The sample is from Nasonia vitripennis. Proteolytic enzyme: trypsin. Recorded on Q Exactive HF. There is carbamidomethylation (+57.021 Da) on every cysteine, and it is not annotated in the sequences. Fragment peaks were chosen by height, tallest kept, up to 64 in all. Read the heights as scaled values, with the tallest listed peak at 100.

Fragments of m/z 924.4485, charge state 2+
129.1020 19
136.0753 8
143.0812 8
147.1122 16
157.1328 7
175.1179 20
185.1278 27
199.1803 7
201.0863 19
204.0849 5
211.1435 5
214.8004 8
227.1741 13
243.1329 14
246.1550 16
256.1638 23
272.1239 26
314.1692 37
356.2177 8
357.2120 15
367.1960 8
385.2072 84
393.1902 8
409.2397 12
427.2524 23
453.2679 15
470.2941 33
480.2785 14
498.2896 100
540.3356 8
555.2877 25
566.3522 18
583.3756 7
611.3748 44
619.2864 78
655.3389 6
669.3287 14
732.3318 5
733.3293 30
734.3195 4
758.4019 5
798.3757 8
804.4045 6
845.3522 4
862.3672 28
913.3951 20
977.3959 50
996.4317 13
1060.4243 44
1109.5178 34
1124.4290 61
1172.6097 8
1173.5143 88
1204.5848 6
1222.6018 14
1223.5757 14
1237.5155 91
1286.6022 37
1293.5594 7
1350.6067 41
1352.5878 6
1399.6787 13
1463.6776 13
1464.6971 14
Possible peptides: {"LAAELILM[Oxidation]DENPEM[Oxidation]AR": 0.99}
Chemical formula: C77H130N20O28S2 | Theoretical neutral mass: 1846.8805 Da | Mass error: +1.1 ppm | Intensity explained: 80% | Bond coverage: 13 of 15 | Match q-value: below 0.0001 | Neutral mass: 1846.882 Da | Residues whose order the peaks leave open: L1-A2, P12-E13
Peak assignments: {"int AA": 143.0812, "a2": 157.1328, "y1": 175.1179, "b2": 185.1278, "int LI-CO": 199.1803, "int AE": 201.0863, "int LI": 227.1741, "int EL": 243.1329, "y2": 246.1550, "b3": 256.1638, "int AAE": 272.1239, "int AEL": 314.1692, "int ELI": 356.2177, "a4": 357.2120, "b4-H2O": 367.1960, "b4": 385.2072, "y3": 393.1902, "int AELI": 427.2524, "a5": 470.2941, "b5-H2O": 480.2785, "b5": 498.2896, "y5-CH4SO": 555.2877, "a6": 583.3756, "b6": 611.3748, "y5": 619.2864, "y6-CH4SO": 669.3287, "y6": 733.3293, "y7-CH4SO": 798.3757, "y7-NH3": 845.3522, "y7": 862.3672, "y8-CH4SO": 913.3951, "y8": 977.3959, "y9": 1124.4290, "y10-CH4SO": 1173.5143, "y10": 1237.5155, "y11-CH4SO": 1286.6022, "y11": 1350.6067, "y12-CH4SO": 1399.6787, "y12": 1463.6776}